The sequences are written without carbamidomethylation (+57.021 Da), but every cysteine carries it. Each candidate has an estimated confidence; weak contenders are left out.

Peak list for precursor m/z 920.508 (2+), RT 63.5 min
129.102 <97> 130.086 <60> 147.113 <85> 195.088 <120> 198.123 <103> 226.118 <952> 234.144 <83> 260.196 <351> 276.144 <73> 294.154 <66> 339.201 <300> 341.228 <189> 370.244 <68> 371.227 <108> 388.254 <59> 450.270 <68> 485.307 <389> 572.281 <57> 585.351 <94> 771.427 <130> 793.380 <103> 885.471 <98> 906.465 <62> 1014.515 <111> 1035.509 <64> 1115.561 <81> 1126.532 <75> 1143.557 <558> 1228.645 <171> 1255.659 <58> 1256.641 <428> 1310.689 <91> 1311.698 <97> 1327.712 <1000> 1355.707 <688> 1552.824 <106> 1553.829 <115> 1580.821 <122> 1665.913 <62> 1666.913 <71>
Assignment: RALPFWNEEIVPQIK
ID confidence: 0.99
Could also be: none in contention
Modifications: none
Share of listed intensity explained: 87%
Backbone bonds with an ion: 11 of 14
Observed mass: 1839.001 Da
Order taken from the database: R1-L3, P4-F5
Peak labels:
1327.71 a11
226.12 int. PQ
1355.71 b11
1143.56 b9
1256.64 b10
485.31 y4
260.20 y2
339.20 int. PQI
341.23 b3
1228.65 a10
771.43 b6
1580.82 b13
1553.83 a13 isotope
1014.52 b8
371.23 y3-NH3
1552.82 a13
198.12 int. PQ-CO
885.47 b7
129.10 y1-H2O
585.35 b5
147.11 y1
1115.56 a9
1126.53 b9-NH3
370.24 y3-H2O
130.09 y1-NH3
388.25 y3
1255.66 y10
572.28 b9++

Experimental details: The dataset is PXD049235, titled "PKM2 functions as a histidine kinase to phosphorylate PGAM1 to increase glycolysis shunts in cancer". Organism of origin: Homo sapiens. Recorded for this sample: strain: A549; material: cells; extract: PGAM1 immunoprecipitate, in-gel digest. Protein digestion was performed with trypsin. Precursors were fragmented using HCD; instrument: Q Exactive HF.